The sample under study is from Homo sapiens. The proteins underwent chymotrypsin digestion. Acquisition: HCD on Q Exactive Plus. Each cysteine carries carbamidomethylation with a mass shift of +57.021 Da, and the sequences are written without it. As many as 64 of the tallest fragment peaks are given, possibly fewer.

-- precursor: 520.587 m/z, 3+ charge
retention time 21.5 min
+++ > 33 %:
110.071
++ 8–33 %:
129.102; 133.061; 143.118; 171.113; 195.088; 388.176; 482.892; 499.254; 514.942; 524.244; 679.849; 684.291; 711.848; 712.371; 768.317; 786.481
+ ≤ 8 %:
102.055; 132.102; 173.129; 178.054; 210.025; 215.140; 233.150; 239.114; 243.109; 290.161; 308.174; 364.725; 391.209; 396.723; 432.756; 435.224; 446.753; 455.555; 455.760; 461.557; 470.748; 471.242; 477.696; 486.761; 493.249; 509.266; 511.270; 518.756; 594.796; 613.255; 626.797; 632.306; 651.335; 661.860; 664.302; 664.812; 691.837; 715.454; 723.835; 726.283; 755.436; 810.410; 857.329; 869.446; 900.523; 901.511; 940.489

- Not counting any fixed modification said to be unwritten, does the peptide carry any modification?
  Yes. Modification list: oxidation on M8.

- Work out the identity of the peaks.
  {"102.055": "immonium E", "110.071": "immonium H", "132.102": "y1", "195.088": "b2", "215.140": "y2-H2O", "233.150": "y2", "290.161": "b3-H2O", "308.174": "b3", "364.725": "y6-CH4SO²⁺", "391.209": "b4-H2O", "396.723": "y6²⁺", "486.761": "y8-CH4SO²⁺", "499.254": "prec-CH4SO³⁺", "518.756": "y8²⁺", "524.244": "b5", "594.796": "y10-CH4SO²⁺", "626.797": "y10²⁺", "664.302": "b11²⁺", "679.849": "y12-CH4SO²⁺", "711.848": "y12²⁺", "768.317": "b7"}

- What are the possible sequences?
  HGITDEDM[Oxidation]QRKTL (high)

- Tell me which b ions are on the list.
  b2, b3, b5, b7 and b11.

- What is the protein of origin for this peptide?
  Rabphilin-3A (RPH3A, Q9Y2J0), residues 466 to 478.

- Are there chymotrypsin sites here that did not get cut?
  None were missed.